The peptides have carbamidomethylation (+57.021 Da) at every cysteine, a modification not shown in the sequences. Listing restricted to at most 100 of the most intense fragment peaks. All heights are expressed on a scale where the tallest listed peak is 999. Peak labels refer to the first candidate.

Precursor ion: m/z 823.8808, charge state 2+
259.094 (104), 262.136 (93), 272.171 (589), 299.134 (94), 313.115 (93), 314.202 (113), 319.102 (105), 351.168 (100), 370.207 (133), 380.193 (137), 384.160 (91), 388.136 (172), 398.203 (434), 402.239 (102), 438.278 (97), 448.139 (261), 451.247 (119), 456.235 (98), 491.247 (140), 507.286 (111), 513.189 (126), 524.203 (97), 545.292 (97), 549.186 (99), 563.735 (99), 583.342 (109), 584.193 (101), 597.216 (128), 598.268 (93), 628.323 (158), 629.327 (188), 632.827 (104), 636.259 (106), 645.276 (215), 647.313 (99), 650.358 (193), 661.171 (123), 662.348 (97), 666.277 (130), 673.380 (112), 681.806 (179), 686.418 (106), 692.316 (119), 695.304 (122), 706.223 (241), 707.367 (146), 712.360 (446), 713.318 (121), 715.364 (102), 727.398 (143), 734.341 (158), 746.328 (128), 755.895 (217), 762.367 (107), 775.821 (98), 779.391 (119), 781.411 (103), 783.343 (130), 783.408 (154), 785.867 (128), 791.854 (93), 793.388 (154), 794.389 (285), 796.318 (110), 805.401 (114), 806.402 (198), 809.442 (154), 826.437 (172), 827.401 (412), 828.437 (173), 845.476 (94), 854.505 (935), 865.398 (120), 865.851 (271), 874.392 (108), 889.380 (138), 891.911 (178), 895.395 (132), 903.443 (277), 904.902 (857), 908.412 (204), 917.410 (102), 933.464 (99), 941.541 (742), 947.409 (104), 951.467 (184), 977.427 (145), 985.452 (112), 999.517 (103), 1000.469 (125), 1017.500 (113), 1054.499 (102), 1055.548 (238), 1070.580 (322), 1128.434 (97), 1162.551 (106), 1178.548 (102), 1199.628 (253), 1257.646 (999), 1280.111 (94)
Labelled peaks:
* 272.171 = y2
* 686.418 = y6
* 854.505 = y8
* 941.541 = y9
* 1070.580 = y10
* 1199.628 = y11
* 448.139 = b3
* 706.223 = b5
Sequence: [Acetyl]-M[Oxidation]EEEESPATTIVPR
Confidence: 99%
Chemical formula: C68H111N17O28S
Mass error: -2.1 ppm
Explained intensity: 19%
Cleavages seen: 6 of 13
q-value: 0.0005

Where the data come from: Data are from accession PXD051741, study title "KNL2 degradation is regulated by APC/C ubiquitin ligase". Origin (species): Arabidopsis thaliana. Sample conditions: extract: IgG bead affinity purification, in-gel tryptic digest. Digested with trypsin. Acquired on maXis.